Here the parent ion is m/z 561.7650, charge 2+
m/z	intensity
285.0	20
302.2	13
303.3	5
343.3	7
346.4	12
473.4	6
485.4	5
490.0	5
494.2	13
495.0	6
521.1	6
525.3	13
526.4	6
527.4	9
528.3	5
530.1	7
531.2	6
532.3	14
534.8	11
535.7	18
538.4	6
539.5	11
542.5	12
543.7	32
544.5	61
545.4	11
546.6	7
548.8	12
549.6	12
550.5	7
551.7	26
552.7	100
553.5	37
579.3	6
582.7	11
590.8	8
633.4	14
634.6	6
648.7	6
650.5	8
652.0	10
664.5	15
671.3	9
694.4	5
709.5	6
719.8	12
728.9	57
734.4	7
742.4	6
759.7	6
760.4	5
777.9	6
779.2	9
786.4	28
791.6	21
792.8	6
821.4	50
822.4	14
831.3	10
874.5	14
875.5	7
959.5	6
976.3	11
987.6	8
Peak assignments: {"y_3+": 346.4, "y_4+": 532.3, "y_5+": 633.4, "y_6+": 734.4, "y_7+": 821.4, "b_2+": 302.2, "b_8+": 976.3, "b_8-NH3+": 959.5, "p-H2O++": 552.7, "y_7+ iso1": 822.4}
Top hit: WDSTTWAQK 99%
Modified residues: none; Theoretical neutral mass: 1121.5142 Da; Mass error: +1.1 ppm; Bonds covered: 6 of 8; Precursor neutral mass: 1121.515 Da; Order not fixed by the main ion series: W1-D2, A7-Q8

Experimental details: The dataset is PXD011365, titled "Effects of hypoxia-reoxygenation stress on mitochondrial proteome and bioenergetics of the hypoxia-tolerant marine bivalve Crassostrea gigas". Derived from Magallana gigas. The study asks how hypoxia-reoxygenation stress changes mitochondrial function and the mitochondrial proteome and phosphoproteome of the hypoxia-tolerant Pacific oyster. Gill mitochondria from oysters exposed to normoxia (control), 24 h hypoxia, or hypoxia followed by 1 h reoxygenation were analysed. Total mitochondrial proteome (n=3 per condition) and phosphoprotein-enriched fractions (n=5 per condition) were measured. Digestion: trypsin. Fragmentation mode: CID. Fragments were measured at unit resolution, so match them within 0.5 m/z.